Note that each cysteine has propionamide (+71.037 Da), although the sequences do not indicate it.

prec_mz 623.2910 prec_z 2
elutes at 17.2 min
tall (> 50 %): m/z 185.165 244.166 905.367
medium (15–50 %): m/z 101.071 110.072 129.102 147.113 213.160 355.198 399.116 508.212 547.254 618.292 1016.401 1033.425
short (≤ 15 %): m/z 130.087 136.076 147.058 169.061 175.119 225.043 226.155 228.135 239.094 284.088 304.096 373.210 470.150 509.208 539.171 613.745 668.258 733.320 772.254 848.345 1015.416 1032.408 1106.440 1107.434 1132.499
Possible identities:
* LVQGDDACEPK [99%]
PTMs: only the fixed ones
Theoretical neutral mass: 1244.5707 Da
Error: -2.6 ppm
Intensity explained: 73%
Bond coverage: 10 of 10
Neutral mass: 1244.567 Da
Order not shown by the fragments: none
Matched peaks: imm(Q) = 101.071 | y(1)-H2O = 129.102 | y(1)-NH3 = 130.087 | y(1) = 147.113 | a(2) = 185.165 | b(2) = 213.160 | y(2)-H2O = 226.155 | int(VQ) = 228.135 | y(2) = 244.166 | int(CE) = 304.096 | y(3)-H2O = 355.198 | y(3) = 373.210 | y(9)-H2O(2+) = 508.212 | y(4) = 547.254 | y(5) = 618.292 | y(6) = 733.320 | y(7) = 848.345 | y(8) = 905.367 | y(9)-H2O = 1015.416 | y(9)-NH3 = 1016.401 | y(9) = 1033.425 | y(10) = 1132.499

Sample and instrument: Proteolytic enzyme: trypsin. Instrument for these spectra: Q Exactive.